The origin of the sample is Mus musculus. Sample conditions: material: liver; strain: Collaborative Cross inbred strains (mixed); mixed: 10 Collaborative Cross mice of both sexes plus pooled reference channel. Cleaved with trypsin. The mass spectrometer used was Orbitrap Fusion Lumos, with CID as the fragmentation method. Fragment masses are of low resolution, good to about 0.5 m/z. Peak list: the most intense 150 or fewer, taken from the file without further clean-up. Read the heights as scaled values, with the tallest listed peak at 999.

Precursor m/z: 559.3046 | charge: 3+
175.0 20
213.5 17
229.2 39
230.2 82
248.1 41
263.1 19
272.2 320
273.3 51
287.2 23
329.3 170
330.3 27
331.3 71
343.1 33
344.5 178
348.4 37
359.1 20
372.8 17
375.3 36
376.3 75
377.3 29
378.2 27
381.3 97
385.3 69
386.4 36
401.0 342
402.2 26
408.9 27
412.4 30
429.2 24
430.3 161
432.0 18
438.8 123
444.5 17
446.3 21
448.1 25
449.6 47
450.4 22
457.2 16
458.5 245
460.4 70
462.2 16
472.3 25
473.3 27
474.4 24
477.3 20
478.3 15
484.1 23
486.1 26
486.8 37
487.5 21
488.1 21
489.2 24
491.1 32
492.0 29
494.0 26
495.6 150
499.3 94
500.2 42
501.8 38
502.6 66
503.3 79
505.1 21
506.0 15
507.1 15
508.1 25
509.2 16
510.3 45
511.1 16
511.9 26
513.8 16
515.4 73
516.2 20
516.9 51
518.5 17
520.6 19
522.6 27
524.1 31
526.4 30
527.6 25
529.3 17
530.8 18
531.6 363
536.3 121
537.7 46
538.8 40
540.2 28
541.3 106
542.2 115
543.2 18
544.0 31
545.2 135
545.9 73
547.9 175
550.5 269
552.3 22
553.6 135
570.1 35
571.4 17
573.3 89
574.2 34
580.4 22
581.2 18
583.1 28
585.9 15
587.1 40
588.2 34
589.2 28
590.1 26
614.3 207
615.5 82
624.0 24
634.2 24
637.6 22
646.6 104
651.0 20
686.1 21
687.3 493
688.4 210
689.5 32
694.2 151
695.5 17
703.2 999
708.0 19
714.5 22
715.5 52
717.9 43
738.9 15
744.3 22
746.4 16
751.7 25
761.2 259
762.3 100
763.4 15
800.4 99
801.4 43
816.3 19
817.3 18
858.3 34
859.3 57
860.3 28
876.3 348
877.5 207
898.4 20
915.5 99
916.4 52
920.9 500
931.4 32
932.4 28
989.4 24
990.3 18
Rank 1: [+229.1629]-VPFNIDFDNLPR (confidence 99%)
Calculated mass: 1674.8932 Da; Precursor error: -0.8 ppm; Matched intensity: 51%; Bonds covered: 9 of 11; Measured neutral mass: 1674.892 Da; Order not shown by the fragments: P2-F3, P11-R12
Identified fragments:
703.2  b_10 2+
687.3  b_4
531.6  b_7 2+
876.3  y_7
401.0  b_5 2+
272.2  y_2
761.2  y_6
458.5  b_6 2+
688.4  b_4 isotope
614.3  y_5
329.3  b_1
495.6  y_8 2+
553.6  p-H2O 3+
545.2  a_3
438.8  y_7 2+
646.6  b_9 2+
762.3  y_6 isotope
800.4  b_5
915.5  b_6
381.3  y_6 2+
499.3  y_4
573.3  b_3
615.5  y_5 isotope
916.4  b_6 isotope
801.4  b_5 isotope
500.2  y_4 isotope
574.2  b_3 isotope
989.4  y_8
990.3  y_8 isotope